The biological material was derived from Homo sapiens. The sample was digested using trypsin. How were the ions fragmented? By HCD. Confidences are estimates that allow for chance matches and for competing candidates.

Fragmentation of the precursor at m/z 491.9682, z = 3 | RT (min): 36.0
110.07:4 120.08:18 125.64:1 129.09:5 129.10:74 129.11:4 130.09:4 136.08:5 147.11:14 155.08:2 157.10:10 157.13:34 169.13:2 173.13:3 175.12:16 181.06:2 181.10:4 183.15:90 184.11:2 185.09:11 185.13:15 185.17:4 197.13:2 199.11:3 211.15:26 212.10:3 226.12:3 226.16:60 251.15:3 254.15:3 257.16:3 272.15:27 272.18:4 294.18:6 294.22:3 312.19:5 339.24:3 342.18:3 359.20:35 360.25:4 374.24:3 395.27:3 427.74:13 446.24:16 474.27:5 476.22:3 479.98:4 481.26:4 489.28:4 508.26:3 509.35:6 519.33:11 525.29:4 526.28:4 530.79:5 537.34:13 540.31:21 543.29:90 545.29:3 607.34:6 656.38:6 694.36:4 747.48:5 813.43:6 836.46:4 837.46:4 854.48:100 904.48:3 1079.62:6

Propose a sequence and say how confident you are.
LAPIPKPTLPSPSR
How sure: almost certain, 99%

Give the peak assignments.
y8	854.48
internal PI-CO	183.15
y5	543.29
internal PK	226.16
y3	359.20
a2	157.13
y5^2	272.15
internal PI	211.15
y10^2	540.31
y4	446.24
y1	175.12
b2	185.13
internal PKPTL	537.34
y8^2	427.74
internal PS	185.09
internal PS-CO	157.10
internal PTL-H2O	294.18
y10	1079.62
y6	656.38
internal PTL	312.19
internal PT-H2O	181.10
y8-H2O	836.46
y5-H2O	525.29
y8-NH3	837.46
internal IPK	339.24
y3-NH3	342.18
b4	395.27
internal PT	199.11

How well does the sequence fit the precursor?
m/z calculated: 491.9644. Resulting error: +7.6 ppm.

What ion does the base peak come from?
The peak at m/z 854.48 is the ion y8, which here means the last 8 residues (PTLPSPSR), charge 1+.

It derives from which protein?
Uncharacterized protein C10orf55 (C10orf55, Q5SWW7), residues 57 to 70.

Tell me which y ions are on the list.
y1, y3, y4, y5, y6, y8 and y10.